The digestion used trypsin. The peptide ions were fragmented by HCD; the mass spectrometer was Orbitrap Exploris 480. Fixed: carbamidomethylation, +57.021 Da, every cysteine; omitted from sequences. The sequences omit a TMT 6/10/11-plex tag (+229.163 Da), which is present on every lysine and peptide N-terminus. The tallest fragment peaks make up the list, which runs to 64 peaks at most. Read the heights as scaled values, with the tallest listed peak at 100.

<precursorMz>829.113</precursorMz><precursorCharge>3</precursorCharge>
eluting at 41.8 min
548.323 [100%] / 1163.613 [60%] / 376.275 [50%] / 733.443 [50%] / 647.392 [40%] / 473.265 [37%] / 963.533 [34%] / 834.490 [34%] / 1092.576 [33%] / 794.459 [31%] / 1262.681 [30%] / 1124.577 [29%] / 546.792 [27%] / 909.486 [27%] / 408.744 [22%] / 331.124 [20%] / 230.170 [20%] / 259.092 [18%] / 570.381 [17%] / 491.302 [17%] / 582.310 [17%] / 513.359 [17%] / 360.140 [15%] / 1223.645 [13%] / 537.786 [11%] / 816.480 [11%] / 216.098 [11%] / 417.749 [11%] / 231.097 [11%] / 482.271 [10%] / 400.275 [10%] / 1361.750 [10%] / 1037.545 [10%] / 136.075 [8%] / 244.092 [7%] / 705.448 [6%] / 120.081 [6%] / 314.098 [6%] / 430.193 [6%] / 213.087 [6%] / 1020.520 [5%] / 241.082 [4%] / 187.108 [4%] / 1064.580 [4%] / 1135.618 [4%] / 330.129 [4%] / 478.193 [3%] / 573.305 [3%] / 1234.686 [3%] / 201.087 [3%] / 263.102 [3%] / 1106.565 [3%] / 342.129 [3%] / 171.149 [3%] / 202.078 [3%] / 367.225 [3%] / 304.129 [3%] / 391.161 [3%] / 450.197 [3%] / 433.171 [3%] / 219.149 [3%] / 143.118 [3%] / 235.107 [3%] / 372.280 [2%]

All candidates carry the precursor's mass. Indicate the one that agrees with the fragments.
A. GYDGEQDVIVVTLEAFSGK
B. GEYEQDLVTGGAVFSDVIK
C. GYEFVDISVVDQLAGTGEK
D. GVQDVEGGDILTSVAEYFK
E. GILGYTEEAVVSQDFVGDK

Answer: E
Ion types: b and y; matched: 1 for A, 1 for B, 1 for C, 1 for D and 19 for E.

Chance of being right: 0.99
What each peak is: 548.32 -> y_3; 1163.61 -> b_9; 376.28 -> y_1; 733.44 -> b_5; 647.39 -> y_4; 963.53 -> b_7; 834.49 -> b_6; 1092.58 -> b_8; 794.46 -> y_5; 1262.68 -> b_10; 1124.58 -> y_8; 909.49 -> y_6; 331.12 -> internal SQD; 230.17 -> cleaved tag; 259.09 -> internal EE; 570.38 -> b_4; 491.30 -> y_2; 513.36 -> b_3; 360.14 -> internal TEE; 1223.65 -> y_9; 816.48 -> b_6-18; 216.10 -> internal SQ; 231.10 -> internal TE; 400.28 -> b_2; 1361.75 -> b_11; 1037.55 -> y_7; 136.08 -> imm(Y); 244.09 -> internal QD; 705.45 -> a_5; 120.08 -> imm(F); 430.19 -> internal VSQD; 213.09 -> internal TE-18; 1020.52 -> y_7-17; 241.08 -> internal EE-18; 187.11 -> internal VS; 1064.58 -> a_8; 1135.62 -> a_9; 330.13 -> internal EEA; 478.19 -> internal SQDF; 1234.69 -> a_10; 201.09 -> internal EA; 263.10 -> internal DF; 1106.57 -> y_8-18; 342.13 -> internal TEE-18; 391.16 -> internal QDF; 235.11 -> internal DF-28; 372.28 -> a_2